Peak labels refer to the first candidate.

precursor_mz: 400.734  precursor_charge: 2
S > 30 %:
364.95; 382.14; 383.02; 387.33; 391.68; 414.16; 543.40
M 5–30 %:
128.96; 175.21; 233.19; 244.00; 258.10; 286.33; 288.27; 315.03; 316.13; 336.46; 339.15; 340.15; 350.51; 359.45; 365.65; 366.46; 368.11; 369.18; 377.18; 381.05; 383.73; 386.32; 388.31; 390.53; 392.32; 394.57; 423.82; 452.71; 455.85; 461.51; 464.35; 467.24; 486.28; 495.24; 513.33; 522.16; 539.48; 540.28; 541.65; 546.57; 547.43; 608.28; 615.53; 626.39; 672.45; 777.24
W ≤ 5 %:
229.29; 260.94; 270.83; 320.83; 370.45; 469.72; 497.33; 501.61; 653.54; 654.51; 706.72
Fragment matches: y1 (175.21), y2 (288.27), y3 (387.33), y4 (486.28), y5 (543.40), y6 (672.45), b2 (128.96), b3 (258.10), b4 (315.03), b5 (414.16), b6 (513.33), b7 (626.39), b6-H2O (495.24), p-H2O(2+) (391.68), y3 13C (388.31)
Assignment: AGEGVVLR
Probability: 99%
Modified residues: none
Calculated mass: 799.4552 Da
Cleavages seen: 6 of 7

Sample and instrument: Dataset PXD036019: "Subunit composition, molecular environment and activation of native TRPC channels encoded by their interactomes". The study covers Mus musculus and Rattus norvegicus. The sample: material: brain plasma membrane-enriched fraction; genotype: wild type; extract: solubilised in ComplexioLyte CL-91. The proteins underwent trypsin digestion. Expect fragment mass errors of up to 0.5 m/z.